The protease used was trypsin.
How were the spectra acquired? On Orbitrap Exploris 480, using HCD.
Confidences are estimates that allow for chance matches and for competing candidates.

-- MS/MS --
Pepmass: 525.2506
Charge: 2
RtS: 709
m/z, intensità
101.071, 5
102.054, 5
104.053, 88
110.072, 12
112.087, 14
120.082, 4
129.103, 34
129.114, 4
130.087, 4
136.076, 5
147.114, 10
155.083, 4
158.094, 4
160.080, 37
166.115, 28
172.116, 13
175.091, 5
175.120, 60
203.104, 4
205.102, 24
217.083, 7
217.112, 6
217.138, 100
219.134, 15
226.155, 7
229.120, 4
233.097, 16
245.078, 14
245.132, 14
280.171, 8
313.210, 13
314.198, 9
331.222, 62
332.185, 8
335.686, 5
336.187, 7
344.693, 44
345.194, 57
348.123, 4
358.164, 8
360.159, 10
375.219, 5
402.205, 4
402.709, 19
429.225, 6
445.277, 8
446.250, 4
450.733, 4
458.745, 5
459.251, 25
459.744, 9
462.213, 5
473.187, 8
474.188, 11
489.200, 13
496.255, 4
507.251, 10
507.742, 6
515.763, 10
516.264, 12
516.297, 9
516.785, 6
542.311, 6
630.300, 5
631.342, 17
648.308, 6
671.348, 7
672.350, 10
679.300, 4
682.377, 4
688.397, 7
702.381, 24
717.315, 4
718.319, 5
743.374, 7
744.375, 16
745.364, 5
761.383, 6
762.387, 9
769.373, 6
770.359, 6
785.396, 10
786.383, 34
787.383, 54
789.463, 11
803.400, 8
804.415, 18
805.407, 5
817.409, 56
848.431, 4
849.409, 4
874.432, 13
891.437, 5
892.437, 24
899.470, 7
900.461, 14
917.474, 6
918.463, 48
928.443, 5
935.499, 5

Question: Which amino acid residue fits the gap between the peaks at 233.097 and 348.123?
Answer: The step is 115.026; aspartate (D) has residue mass 115.027 and matches it.

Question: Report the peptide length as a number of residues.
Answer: Residues: 10.

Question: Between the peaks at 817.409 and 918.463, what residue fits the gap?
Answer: The step is 101.054; threonine (T) has residue mass 101.048 and matches it.

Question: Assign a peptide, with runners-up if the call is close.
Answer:
* MTDADALGQK: 90%

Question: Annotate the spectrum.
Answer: 147.114 is y_1, 445.277 is y_4, 631.342 is y_6, 702.381 is y_7, 817.409 is y_8, 918.463 is y_9, 233.097 is b_2, 348.123 is b_3, 718.319 is b_7, 129.103 is y_1-H2O, 130.087 is y_1-NH3, 450.733 is y_9-H2O++, 205.102 is a_2, 101.071 is Imm-Q, 104.053 is Imm-M

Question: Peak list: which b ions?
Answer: b2, b3 and b7.

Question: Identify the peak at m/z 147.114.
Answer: The signal at m/z 147.114 is annotated y_1: the last residue (K), charge 1+.

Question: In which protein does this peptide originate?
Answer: Uncharacterized protein (C3Y92_14425, A0A4P6HMA9, Solidesulfovibrio carbinolicus), residues 1 to 10.